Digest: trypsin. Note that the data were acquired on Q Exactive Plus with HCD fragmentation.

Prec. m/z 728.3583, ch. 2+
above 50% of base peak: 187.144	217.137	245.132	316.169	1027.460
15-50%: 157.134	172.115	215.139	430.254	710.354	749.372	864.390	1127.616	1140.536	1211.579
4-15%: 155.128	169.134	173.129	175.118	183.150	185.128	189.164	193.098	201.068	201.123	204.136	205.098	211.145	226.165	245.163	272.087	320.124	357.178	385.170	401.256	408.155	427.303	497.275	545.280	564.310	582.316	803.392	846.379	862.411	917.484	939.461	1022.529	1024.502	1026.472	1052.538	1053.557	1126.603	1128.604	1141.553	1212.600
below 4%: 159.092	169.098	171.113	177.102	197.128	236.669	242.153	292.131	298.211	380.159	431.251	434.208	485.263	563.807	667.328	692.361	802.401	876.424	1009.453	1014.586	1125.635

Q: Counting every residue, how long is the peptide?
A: A total of 13 residues.

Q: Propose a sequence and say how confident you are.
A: MLAIYDGFDGFAK[Label:13C(6)15N(2)]
Chance of being right: 99%
Other possibilities: n/a

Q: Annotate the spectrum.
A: a2 (217.137); b2 (245.132); b3 (316.169); y9 (1027.460); y11 (1211.579); y7 (749.372); y4 (430.254); y8 (864.390); int. LA-CO (157.134); y10 (1140.536); int. LA (185.128); y2 (226.165); y5 (545.280); y1 (155.128); int. DGF (320.124); int. GF (205.098); b9 (1026.472); y8-H2O (846.379); int. LAI (298.211); int. GF-CO (177.102); y6 (692.361); y9-H2O (1009.453)

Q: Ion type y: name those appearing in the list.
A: y1, y2, y4, y5, y6, y7, y8, y9, y10 and y11.